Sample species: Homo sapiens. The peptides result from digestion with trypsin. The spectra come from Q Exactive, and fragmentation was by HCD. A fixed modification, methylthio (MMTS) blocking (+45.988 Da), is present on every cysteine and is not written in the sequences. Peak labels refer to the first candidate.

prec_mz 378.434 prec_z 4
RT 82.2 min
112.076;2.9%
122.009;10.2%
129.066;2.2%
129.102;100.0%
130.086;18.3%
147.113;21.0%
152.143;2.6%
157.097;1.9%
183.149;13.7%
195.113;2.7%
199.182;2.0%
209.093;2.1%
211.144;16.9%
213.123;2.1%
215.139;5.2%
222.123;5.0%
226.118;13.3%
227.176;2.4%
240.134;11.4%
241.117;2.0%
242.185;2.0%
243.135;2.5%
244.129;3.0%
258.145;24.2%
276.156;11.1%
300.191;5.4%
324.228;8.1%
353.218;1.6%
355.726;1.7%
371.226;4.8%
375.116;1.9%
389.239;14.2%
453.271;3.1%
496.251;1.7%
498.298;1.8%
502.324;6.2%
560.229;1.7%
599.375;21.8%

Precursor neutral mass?
In daltons, 1509.707, from (m/z − 1.00728) × 4.

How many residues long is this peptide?
Peptide length = 12 residues.

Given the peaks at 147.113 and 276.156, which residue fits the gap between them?
For a gap of 129.043, the match is glutamate (E), with residue mass 129.043.

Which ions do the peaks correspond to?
{"129.10": "y1-H2O", "258.15": "y2-H2O", "599.38": "y5", "147.11": "y1", "130.09": "y1-NH3", "389.24": "y3", "276.16": "y2", "324.23": "PLL internal", "502.32": "y4", "300.19": "y5 2+", "371.23": "b3", "453.27": "PLLE internal", "242.19": "b2", "355.73": "y6-NH3 2+", "496.25": "y8 2+", "353.22": "b3-H2O"}

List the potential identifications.
LKECCDKPLLEK
Confidence: confident

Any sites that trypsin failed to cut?
1 left uncut: after K2.

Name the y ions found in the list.
y1, y2, y3, y4, y5 and y8.

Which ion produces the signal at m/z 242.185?
The peak at m/z 242.185 belongs to b2, i.e. the first 2 residues (LK), charge 1+.

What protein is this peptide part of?
Albumin (ALB, P02769, Bos taurus), residues 298 to 309.